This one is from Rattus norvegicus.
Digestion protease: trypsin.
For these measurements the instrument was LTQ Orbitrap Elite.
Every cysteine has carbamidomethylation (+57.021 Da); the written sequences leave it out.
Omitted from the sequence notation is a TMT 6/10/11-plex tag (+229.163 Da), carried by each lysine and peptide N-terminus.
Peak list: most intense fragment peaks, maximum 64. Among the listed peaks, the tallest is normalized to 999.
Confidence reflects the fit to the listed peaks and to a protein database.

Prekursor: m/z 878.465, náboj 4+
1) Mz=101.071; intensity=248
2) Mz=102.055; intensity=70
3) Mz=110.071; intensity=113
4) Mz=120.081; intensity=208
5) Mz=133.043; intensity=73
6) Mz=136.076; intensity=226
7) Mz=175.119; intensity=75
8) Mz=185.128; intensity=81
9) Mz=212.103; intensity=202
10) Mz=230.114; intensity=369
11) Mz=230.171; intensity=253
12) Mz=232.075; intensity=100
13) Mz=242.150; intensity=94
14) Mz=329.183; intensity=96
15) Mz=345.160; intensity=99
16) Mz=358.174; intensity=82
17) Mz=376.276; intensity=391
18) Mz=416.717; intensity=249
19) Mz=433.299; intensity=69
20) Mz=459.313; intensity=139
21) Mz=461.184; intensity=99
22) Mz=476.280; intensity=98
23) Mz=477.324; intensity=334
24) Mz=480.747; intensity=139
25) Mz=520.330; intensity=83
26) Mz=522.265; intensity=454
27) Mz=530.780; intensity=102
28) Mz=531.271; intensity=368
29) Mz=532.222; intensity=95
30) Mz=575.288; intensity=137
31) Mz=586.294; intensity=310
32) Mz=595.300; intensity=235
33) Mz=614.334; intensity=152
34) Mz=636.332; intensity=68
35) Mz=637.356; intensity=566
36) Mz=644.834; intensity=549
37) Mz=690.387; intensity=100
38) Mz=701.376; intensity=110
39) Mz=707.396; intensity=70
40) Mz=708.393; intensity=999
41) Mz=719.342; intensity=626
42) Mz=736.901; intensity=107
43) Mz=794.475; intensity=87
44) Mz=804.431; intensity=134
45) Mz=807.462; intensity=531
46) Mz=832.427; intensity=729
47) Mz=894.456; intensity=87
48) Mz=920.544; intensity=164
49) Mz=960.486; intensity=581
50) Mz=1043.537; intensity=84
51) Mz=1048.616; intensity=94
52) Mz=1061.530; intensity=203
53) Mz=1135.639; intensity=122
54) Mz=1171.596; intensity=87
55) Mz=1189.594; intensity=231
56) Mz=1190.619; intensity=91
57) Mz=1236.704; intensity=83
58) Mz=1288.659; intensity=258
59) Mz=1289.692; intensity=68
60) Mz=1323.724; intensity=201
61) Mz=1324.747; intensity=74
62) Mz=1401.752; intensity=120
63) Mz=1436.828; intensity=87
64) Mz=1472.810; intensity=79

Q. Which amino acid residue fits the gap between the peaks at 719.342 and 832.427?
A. Between the peaks lies a gap of 113.085, matching leucine or isoleucine (L/I), for which the residue mass is 113.084.

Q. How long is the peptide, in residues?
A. 29 residues.

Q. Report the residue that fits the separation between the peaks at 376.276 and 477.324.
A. Gap: 101.048 | Match: threonine (T) | Residue mass: 101.048

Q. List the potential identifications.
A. TEDSGLQTQVIAAATQCALSTSQLVACTK
Certainty: 0.99
Other contenders: none in contention

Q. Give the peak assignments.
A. 708.393 [y4], 832.427 [b6], 719.342 [b5], 960.486 [b7], 637.356 [y3], 807.462 [y5], 376.276 [y1], 230.114 [internal QT], 477.324 [y2], 1288.659 [b10], 230.171 [whole tag], 101.071 [Q immonium], 1189.594 [b9], 1061.530 [b8], 212.103 [internal QT-H2O], 1323.724 [y10], 920.544 [y6], 459.313 [y2-H2O], 575.288 [b3], 804.431 [a6], 1135.639 [y8], 1401.752 [b11], 232.075 [internal CA], 690.387 [y4-H2O], 461.184 [internal ATQC], 345.160 [internal CAL], 329.183 [internal TQV], 242.150 [internal LQ], 358.174 [internal QTQ], 185.128 [internal IA], 133.043 [C(cam) immonium], 102.055 [E immonium]

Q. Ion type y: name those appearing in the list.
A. y1, y2, y3, y4, y5, y6, y8 and y10.